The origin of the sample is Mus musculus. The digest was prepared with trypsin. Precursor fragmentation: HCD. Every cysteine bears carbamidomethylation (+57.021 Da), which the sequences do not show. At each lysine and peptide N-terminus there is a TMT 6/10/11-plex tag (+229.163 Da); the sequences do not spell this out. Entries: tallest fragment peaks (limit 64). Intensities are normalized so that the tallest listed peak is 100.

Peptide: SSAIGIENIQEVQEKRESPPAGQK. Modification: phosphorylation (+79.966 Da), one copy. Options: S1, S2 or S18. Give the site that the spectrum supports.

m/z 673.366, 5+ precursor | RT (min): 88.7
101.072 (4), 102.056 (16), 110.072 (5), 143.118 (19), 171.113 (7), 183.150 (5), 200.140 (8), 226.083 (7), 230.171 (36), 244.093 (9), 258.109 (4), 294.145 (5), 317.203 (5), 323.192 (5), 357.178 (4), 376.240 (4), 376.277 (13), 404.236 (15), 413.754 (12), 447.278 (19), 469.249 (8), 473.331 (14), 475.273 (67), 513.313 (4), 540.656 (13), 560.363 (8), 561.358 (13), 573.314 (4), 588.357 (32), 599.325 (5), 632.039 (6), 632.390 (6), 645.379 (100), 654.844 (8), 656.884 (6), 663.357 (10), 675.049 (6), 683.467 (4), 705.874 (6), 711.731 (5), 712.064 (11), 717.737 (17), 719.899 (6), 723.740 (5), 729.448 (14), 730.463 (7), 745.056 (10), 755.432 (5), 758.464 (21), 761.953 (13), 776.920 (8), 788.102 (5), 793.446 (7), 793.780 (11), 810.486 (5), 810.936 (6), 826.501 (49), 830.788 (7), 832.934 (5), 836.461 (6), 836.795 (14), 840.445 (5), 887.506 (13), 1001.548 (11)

A modification at S18 accounts for b_3 at 475.273, b_4 at 588.357 and b_5 at 645.379, whereas one at S2 does not. b_3 at 475.273, b_4 at 588.357 and b_5 at 645.379 will fit S18 but will not fit S1. The modification is assigned to S18: SSAIGIENIQEVQEKRES(ph)PPAGQK.

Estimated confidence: 99%
Marked peaks: 101.072 imm. Q, 102.056 imm. E, 143.118 int IG-CO, 171.113 int IG, 226.083 int EN-H2O, 230.171 whole tag, 244.093 int EN, 258.109 int QE, 317.203 b_1, 357.178 int IEN, 376.240 a_2, 376.277 y_1, 404.236 b_2, 413.754 y_6++, 447.278 a_3, 475.273 b_3, 560.363 a_4, 561.358 y_3, 588.357 b_4, 632.390 y_4, 645.379 b_5, 729.448 y_5, 730.463 a_6, 758.464 b_6, 826.501 y_6, 887.506 b_7, 1001.548 b_8